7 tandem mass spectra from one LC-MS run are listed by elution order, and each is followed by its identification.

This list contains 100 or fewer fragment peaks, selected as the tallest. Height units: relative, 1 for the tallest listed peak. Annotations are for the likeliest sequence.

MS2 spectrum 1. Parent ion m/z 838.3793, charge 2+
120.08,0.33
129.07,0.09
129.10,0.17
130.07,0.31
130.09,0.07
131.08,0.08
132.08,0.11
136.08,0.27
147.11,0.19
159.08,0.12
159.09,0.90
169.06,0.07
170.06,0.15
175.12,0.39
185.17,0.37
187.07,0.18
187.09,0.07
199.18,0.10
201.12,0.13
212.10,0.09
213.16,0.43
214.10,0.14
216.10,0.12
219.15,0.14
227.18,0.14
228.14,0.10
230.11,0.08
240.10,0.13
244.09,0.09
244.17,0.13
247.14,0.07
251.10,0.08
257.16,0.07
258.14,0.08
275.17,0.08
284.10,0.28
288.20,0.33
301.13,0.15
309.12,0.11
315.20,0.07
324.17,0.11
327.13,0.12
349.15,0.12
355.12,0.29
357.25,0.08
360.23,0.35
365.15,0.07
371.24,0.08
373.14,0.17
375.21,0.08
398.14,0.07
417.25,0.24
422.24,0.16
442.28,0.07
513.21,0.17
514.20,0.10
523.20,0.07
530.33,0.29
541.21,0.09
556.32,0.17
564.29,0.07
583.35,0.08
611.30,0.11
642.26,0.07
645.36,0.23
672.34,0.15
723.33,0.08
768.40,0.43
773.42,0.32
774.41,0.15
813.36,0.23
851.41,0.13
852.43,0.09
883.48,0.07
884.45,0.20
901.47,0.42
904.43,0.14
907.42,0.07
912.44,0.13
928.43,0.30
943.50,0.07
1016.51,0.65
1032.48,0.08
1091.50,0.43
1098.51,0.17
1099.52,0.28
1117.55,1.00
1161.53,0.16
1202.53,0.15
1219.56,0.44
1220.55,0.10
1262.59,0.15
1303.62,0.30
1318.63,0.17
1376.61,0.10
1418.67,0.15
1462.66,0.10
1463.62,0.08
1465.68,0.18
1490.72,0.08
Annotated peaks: y1 +R (175.12), y2 +L (288.20), y3 +E (417.25), y4 +L (530.33), y5 +D (645.36), y6 +Q (773.42), y7 +Q (901.47), y8 +D (1016.51), y9 +T (1117.55), y10 +W (1303.62), y11 +D (1418.67), b2 +EG (187.07), b4 +AD (373.14), y7-NH3 (884.45), b2-H2O (169.06), b3-H2O (240.10), b4-H2O (355.12), b5-H2O (541.21), b6-H2O (642.26), a2 (159.08), a3 (230.11), int GAD (244.09), imm(W) (159.09)
Peptide call: EGADWTDQQDLELR
Match probability: 90%
Bonds covered: 12 of 13; Order not shown by the fragments: E1-G2

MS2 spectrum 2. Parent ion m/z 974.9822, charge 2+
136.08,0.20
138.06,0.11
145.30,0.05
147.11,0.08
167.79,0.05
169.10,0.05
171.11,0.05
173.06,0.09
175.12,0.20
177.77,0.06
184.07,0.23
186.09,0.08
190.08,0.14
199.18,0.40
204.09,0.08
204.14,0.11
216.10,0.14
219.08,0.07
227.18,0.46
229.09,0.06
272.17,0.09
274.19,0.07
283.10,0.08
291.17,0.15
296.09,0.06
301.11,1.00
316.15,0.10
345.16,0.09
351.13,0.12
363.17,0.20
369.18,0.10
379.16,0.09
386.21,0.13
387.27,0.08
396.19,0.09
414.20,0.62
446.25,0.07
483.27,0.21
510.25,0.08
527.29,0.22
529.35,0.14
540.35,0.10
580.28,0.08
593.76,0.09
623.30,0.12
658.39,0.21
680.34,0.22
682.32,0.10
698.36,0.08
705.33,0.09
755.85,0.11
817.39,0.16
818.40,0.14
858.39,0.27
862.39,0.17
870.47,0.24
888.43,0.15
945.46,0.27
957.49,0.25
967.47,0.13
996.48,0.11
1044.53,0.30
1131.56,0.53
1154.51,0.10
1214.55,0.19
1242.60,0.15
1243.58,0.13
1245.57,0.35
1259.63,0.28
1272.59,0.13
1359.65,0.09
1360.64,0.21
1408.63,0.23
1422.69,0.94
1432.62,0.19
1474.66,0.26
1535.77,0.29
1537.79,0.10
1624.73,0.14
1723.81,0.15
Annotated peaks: y1 +R (175.12), y2 +V (274.19), y3 +L (387.27), y5 +AA (529.35), y6 +E (658.39), y8 +PD (870.47), y10 +SS (1044.53), y11 +S (1131.56), y12 +Q (1259.63), y13 +Y (1422.69), y14 +I (1535.77), b2 +DG (173.06), b3 +Q (301.11), b4 +L (414.20), b5 +I (527.29), b7 +YQ (818.40), y12-NH3 (1242.60), b3-H2O (283.10), b4-H2O (396.19), b5-NH3 (510.25), a4 (386.21), int GQ (186.09), int QS (216.10), int YQS (379.16), imm(Y) (136.08)
Peptide call: DGQLIYQSSSPDEAALVR
Match probability: 99%
Bonds covered: 13 of 17; Order not shown by the fragments: D1-G2, P11-D12
Probable co-eluting peptide: IIVDTYGGWGAHGGGAFSGK, charge 2, m/z 975.48; its peaks: y1 (147.11), y2 (204.14), b2 (227.18), y3 (291.17), y8 (680.34), y10 (888.43), y11 (945.46), y14 (1245.57), y15 (1408.63), y17 (1624.73)

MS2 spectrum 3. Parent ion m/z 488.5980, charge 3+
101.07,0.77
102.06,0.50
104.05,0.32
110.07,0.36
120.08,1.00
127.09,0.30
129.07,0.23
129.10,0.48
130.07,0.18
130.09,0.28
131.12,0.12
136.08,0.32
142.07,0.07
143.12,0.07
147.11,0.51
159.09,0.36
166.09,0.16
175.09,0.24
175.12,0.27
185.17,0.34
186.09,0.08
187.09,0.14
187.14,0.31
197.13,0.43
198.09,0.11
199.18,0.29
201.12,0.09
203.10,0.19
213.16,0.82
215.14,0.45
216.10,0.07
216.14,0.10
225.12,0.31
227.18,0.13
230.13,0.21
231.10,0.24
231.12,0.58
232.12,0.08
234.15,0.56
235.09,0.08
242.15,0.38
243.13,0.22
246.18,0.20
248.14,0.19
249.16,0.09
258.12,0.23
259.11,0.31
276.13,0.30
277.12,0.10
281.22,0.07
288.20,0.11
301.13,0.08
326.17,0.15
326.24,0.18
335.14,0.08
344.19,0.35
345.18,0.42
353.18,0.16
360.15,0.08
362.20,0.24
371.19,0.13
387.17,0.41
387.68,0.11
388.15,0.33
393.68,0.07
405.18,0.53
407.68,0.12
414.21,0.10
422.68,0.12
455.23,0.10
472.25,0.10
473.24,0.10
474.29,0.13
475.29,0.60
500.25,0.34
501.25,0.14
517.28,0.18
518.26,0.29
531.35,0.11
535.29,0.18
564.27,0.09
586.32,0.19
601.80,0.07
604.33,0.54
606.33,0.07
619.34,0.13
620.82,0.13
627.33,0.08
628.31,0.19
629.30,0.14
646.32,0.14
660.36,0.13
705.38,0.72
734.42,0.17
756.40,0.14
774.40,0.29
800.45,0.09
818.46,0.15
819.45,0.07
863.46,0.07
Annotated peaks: y1 +K (147.11), y2 +S (234.15), y3 +Q (362.20), y4 +L (475.29), y5 +E (604.33), y6 +T (705.38), y7 +L (818.46), b2 +QF (276.13), b3 +E (405.18), b4 +L (518.26), b5 +Q (646.32), y1-H2O (129.10), y1-NH3 (130.09), y2-H2O (216.14), y3-H2O (344.19), y3-NH3 (345.18), y5-H2O (586.32), y7-H2O (800.45), b2-H2O (258.12), b2-NH3 (259.11), b3-H2O (387.17), b3-NH3 (388.15), b4-H2O (500.25), b5-H2O (628.31), a1 (101.07), a2 (248.14), int LT-CO (187.14), int LT-H2O (197.13), int QS-H2O (198.09), int TE-CO (203.10), int LT (215.14), int QS (216.10), int EL-H2O (225.12), int TE (231.10), int LQ (242.15), int EL (243.13), int FE (277.12), int ELQ-H2O (353.18), int ELQ (371.19), imm(E) (102.06), imm(F) (120.08)
Peptide call: QFELQLTELQSK
Match probability: 99%
Bonds covered: 10 of 11; Order not shown by the fragments: Q1-F2

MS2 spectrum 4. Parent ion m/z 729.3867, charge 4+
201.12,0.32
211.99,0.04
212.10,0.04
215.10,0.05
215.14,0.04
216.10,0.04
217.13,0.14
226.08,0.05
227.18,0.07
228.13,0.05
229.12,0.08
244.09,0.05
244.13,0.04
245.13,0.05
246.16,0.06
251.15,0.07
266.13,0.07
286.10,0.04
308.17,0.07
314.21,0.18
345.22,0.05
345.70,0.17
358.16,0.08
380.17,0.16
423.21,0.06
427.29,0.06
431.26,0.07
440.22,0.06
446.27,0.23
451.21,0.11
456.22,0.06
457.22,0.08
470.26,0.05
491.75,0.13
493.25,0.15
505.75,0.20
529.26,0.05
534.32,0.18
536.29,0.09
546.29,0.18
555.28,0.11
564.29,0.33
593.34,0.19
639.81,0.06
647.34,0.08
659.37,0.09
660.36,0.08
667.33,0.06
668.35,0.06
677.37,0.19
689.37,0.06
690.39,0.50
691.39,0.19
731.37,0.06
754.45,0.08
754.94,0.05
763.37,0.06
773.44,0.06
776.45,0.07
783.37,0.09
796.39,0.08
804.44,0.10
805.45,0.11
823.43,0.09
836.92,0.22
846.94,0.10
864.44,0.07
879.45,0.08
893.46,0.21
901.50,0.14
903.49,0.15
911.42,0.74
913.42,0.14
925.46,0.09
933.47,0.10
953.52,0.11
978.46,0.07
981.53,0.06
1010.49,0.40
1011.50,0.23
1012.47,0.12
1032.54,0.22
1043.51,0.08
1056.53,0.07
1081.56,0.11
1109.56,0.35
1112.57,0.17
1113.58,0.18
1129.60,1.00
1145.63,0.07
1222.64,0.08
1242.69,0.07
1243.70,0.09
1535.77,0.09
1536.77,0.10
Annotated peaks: y2 +AR (246.16), y3 +V (345.22), y4 +T (446.27), y5 +F (593.34), y6 +P (690.39), y6 2+ (345.70), y7 +N (804.44), y8 +E (933.47), y9 +V (1032.54), y10 +P (1129.60), y11 +I (1242.69), y16 2+ (846.94), y17 2+ +I (903.49), b5 (457.22), b8 +PIE (796.39), b9 +D (911.42), b9 2+ (456.22), b10 +V (1010.49), b10 2+ (505.75), b11 +V (1109.56), b11 2+ (555.28), b12 +I (1222.64), b13 2+ +A (647.34), b16 +NAG (1535.77), b17 2+ +H (836.92), b18 2+ +I (893.46), y10-NH3 (1112.57), b15-NH3 2+ (731.37), a11 (1081.56), int TV (201.12), int NP (212.10), int DV (215.10), int EN-CO (216.10), int PF-CO (217.13), int EN-H2O (226.08), int VE (229.12), int EN (244.09), int PF (245.13), int HI (251.15), int AGH (266.13), int GHI (308.17), int IED (358.16), int NAGH (380.17), int PVEN (440.22), y10-NH3 isotope (1113.58), y11 isotope (1243.70), b16 isotope (1536.77)
Peptide call: GAGDRPIEDVVIANAGHIPVENPFTVAR
Match probability: 99%
Bonds covered: 18 of 27; Order not shown by the fragments: G1-R5, P6-E8, N14-G16, A27-R28

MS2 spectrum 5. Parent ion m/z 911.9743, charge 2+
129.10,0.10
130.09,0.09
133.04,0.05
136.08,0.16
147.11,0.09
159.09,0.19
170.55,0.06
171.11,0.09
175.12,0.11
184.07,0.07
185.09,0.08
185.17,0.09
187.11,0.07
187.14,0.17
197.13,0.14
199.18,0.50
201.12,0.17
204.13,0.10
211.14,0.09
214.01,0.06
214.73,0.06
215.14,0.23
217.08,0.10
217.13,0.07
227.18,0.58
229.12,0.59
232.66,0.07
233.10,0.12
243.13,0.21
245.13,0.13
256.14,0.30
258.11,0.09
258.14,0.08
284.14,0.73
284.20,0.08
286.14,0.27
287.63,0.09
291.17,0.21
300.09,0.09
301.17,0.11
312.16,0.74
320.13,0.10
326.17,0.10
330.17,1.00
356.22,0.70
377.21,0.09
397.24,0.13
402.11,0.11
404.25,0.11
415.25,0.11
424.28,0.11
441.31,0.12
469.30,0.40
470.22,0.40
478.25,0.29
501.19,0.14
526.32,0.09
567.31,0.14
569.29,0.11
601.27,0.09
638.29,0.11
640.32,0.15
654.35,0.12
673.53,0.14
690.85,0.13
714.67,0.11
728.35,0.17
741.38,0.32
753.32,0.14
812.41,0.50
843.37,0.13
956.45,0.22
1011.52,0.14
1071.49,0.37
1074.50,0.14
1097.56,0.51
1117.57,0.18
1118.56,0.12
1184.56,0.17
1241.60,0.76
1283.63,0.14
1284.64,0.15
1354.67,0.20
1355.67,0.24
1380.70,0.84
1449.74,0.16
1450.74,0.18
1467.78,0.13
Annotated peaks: y1 +K (147.11), y2 +G (204.13), y3 +S (291.17), y4 +L (404.25), y5 +Y (567.31), y6 +S (654.35), y7 +S (741.38), y8 +A (812.41), y10 +WV (1097.56), y11 +W (1283.63), y12 +P (1380.70), y12 2+ (690.85), b2 +LD (229.12), b3 +T (330.17), y1-H2O (129.10), y1-NH3 (130.09), y2-NH3 (187.11), b3-H2O (312.16), a2 (201.12), int PWW (470.22), int PWWV (569.29), imm(Y) (136.08), imm(W) (159.09)
Peptide call: LDTLPWWVASSYLSGK
Match probability: 99%
Bonds covered: 13 of 15; Order not shown by the fragments: L1-D2, W7-V8
Probable co-eluting peptide: LLELLGIDIDSYTTEK, charge 2, m/z 911.99; its peaks: b2 (227.18), b3 (356.22), y3 (377.21), b4 (469.30), y4 (478.25), y6 (728.35), y7 (843.37), y9 (1071.49), y10 (1184.56), y11 (1241.60), y12 (1354.67)

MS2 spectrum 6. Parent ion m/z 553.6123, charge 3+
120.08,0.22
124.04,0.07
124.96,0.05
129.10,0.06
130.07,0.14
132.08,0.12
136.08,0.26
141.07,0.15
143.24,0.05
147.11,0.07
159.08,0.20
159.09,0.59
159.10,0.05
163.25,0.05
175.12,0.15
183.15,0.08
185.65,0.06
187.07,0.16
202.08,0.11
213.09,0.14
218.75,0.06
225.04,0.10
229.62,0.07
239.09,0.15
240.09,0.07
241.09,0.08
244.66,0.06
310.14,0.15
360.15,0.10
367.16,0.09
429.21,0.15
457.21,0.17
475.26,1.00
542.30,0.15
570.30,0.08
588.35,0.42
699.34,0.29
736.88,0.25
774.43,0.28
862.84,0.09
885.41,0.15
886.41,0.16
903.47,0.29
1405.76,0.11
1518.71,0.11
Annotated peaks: y1 +R (175.12), y4 +SNV (475.26), y5 +L (588.35), y6 +W (774.43), y7 +E (903.47), y12 2+ (736.88), b2 +GE (187.07), y4-NH3 2+ (229.62), a2 (159.08), int SN (202.08), int PD (213.09), int PPD (310.14), int PDF (360.15), int LEW (429.21), int PPDF (457.21), int LEWL (542.30), int PPDFLE (699.34), imm(F) (120.08), imm(W) (159.09)
Peptide call: GEPPDFLEWLSNVR
Match probability: 90%
Bonds covered: 6 of 13; Order not shown by the fragments: G1-E2, P3-L7, S11-V13

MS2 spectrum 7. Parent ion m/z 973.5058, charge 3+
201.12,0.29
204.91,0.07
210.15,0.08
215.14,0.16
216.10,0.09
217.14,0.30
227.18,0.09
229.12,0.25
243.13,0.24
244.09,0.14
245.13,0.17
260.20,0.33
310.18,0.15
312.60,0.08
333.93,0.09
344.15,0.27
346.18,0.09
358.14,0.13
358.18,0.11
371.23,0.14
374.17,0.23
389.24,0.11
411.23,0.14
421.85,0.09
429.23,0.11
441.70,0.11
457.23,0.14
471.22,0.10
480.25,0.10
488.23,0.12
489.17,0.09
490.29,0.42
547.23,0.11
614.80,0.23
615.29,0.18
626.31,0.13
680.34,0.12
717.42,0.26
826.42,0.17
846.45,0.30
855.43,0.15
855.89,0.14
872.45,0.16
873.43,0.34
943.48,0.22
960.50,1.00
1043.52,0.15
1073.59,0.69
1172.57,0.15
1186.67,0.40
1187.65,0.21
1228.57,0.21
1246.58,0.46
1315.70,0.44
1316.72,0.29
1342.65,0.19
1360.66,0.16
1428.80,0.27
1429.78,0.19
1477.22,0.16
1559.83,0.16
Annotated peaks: y2 +IK (260.20), y3 +E (389.24), y4 +T (490.29), y6 +NL (717.42), y7 +E (846.45), y8 +N (960.50), y9 +L (1073.59), y10 +I (1186.67), y11 +E (1315.70), y12 +I (1428.80), y13 +M (1559.83), b2 +EV (229.12), b4 +VT (429.23), b8 (872.45), b12 (1246.58), y3-H2O (371.23), y8-NH3 (943.48), b3-H2O (310.18), b4-H2O (411.23), b12-H2O (1228.57), b13-NH3 (1342.65), a2 (201.12), int LT (215.14), int TN (216.10), int IM-CO (217.14), int IL (227.18), int EI (243.13), int NE (244.09), int IM (245.13), int NEN (358.14), int MIE (374.17), int LNEN (471.22)
Peptide call: EVVTNSEISETGIMIEILNENLTEIK
Match probability: 99%
Bonds covered: 15 of 25; Order not shown by the fragments: E1-V2, V3-T4, N5-I8, S9-G12, N21-L22, I25-K26

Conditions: Proteolysis: trypsin. Peptides were fragmented with HCD.